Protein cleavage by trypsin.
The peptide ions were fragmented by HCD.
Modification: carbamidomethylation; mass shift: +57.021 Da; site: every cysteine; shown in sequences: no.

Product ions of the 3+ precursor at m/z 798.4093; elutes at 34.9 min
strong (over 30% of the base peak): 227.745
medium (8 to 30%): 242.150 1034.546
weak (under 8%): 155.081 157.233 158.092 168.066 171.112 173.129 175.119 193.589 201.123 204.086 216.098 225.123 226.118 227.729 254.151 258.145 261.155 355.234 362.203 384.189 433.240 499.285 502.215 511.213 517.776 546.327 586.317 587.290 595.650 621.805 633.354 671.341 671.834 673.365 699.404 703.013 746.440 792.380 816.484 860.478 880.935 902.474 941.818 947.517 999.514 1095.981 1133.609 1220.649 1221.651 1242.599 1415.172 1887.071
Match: LQLGSSLDSSNASVSSNLSLASQK, probability 99%
Modified residues: none; Chemical formula: C98H169N29O40; Monoisotopic mass: 2392.2082 Da; Mass error: -0.9 ppm; Matched intensity: 33%; Observed mass: 2392.206 Da
Fragment annotation: {"225.123": "b2-17", "242.150": "b2", "258.145": "y2-17", "355.234": "b3", "362.203": "y3", "433.240": "y4", "499.285": "b5", "517.776": "y10^2+", "546.327": "y5", "586.317": "b6", "633.354": "y6", "699.404": "b7", "746.440": "y7", "860.478": "y8", "947.517": "y9", "1034.546": "y10", "1133.609": "y11", "1220.649": "y12", "1221.651": "y12 M+1", "1242.599": "b13-18"}